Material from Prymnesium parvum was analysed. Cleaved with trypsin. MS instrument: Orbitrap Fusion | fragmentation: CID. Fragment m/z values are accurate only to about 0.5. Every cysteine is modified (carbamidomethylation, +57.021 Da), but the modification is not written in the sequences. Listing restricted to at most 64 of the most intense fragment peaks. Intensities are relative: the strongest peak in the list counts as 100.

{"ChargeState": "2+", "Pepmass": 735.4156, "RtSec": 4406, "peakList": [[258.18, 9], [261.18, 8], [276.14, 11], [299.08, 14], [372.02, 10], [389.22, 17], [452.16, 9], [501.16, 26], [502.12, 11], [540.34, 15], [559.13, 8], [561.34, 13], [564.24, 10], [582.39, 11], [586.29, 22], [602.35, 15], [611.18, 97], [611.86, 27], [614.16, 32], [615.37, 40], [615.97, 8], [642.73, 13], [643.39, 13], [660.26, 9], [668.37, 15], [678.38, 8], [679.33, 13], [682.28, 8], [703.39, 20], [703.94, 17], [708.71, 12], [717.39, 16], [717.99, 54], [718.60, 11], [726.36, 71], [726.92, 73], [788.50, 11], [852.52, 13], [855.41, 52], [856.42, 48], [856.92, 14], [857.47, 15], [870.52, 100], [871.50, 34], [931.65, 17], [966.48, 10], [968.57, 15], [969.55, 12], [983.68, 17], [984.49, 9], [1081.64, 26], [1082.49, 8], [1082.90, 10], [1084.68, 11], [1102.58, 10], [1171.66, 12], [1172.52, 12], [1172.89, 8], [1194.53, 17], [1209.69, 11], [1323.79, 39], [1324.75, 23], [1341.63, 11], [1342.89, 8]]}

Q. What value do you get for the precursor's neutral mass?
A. From (m/z − 1.00728) × 2 we get 1468.817 Da.

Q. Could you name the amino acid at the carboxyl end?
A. Lysine, i.e. K.

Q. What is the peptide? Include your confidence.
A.
* GQLSTLPLRDLEK - confident

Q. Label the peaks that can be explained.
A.
y7: 870.52
precursor-H2O^2: 726.36
b12: 1323.79
y7 isotope: 871.50
b10: 1081.64
b12 isotope: 1324.75
y8: 983.68
y3: 389.22
b3: 299.08
b7-H2O: 679.33
y7-H2O: 852.52
y10: 1171.66
y9: 1084.68
b6-H2O: 582.39
y2: 276.14
b9 or y8-NH3: 966.48
y8 isotope: 984.49
y2-H2O: 258.18
y5: 660.26
b10 isotope: 1082.49

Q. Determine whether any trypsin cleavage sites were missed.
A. Missed cleavages: 1; C-terminal to R9.

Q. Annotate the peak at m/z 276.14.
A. m/z 276.14 = y2; the last 2 residues (EK), charge 1+.

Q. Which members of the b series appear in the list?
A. b3, b10 and b12.

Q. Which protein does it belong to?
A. Acetyl-CoA carboxylase (AB1Y20_014521, A0AB34IBJ9), residues 625 to 637.